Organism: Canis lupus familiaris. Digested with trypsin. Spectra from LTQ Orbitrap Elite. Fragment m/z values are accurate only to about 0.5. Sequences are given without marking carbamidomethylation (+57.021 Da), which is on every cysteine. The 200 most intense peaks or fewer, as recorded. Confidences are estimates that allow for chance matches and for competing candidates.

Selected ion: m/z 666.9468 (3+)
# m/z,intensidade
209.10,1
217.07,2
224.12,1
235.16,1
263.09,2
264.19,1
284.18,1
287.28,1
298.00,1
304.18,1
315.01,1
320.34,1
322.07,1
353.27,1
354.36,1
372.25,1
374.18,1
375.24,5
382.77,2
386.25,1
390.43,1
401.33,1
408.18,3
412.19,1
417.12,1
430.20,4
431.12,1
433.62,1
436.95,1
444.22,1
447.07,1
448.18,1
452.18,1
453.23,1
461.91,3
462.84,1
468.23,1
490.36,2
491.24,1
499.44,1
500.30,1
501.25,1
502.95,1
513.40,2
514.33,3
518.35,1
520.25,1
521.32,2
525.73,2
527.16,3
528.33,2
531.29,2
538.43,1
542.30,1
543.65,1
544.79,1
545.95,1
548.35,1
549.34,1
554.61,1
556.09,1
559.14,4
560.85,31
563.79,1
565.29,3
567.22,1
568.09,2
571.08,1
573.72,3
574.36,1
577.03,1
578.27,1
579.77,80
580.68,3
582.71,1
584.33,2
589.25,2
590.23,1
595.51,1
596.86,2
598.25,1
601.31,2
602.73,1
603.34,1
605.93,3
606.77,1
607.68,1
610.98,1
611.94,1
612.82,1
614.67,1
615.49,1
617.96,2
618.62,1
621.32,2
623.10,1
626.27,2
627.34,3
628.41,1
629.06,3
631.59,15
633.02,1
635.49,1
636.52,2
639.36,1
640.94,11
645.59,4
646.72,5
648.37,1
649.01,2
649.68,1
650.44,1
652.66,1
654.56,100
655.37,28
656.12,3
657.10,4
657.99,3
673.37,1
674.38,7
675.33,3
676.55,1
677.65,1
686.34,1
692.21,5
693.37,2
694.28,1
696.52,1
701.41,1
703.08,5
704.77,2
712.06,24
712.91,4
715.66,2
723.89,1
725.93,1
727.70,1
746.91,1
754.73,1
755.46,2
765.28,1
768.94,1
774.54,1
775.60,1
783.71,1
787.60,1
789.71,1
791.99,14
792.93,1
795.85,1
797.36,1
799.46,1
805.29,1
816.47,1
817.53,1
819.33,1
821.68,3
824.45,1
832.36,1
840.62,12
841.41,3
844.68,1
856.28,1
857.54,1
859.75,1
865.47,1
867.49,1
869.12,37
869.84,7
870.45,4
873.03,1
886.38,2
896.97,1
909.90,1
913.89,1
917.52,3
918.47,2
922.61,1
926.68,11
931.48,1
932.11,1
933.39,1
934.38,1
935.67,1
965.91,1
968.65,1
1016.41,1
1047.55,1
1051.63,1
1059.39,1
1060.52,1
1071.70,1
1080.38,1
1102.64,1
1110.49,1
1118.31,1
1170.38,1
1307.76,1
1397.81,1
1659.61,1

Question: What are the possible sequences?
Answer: FDGPCDPCQGTHHDLSR
How sure: secure
Lower-ranked matches: none close

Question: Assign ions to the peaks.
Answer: 375.24 (y3), 382.77 (y6++), 461.91 (y8++), 525.73 (y9++), 560.85 (y14+++), 579.77 (y15+++), 596.86 (y10-H2O++), 605.93 (y10++), 627.34 (y5), 628.41 (y5 iso1), 654.56 (y11++), 692.21 (b6), 693.37 (b6 iso1), 712.06 (y12++), 791.99 (y13++), 840.62 (y14++), 869.12 (y15++), 917.52 (y16-H2O++), 926.68 (y16++)

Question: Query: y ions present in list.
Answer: y3, y5, y6, y8, y9, y10, y11, y12, y13, y14, y15 and y16.

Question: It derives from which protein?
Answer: Agrin (AGRN, A0A8C0Q319), residues 315 to 331; number of other genes with the same peptide: 3.